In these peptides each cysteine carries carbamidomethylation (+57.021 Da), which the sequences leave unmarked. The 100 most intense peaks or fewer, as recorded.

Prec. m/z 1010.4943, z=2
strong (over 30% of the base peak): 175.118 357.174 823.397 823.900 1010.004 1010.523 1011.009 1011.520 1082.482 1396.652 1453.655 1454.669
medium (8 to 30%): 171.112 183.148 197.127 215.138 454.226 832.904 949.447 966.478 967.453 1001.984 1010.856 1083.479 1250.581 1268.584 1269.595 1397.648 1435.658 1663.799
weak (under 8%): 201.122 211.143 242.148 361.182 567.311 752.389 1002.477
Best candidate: IGADPLGGASVDYW(ox)GAIGER
Certainty: moderate
Matched peaks: b2 = 171.112, y1 = 175.118, int. PL-CO = 183.148, int. PL = 211.143, b3 = 242.148, b4 = 357.174, y3 = 361.182, b5 = 454.226, b6 = 567.311, b9 = 752.389, y16-H2O++ = 823.397, y16-H2O++ 13C = 823.900, y8-H2O = 949.447, y8 = 967.453, y9 = 1082.482, y9 13C = 1083.479, y11-H2O = 1250.581, y11 = 1268.584, y11 13C = 1269.595, y13 = 1396.652, y13 13C = 1397.648, y14-H2O = 1435.658, y14 = 1453.655, y14 13C = 1454.669, y16 = 1663.799

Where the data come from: Proteins were subjected to digestion with trypsin. The instrument was Q Exactive.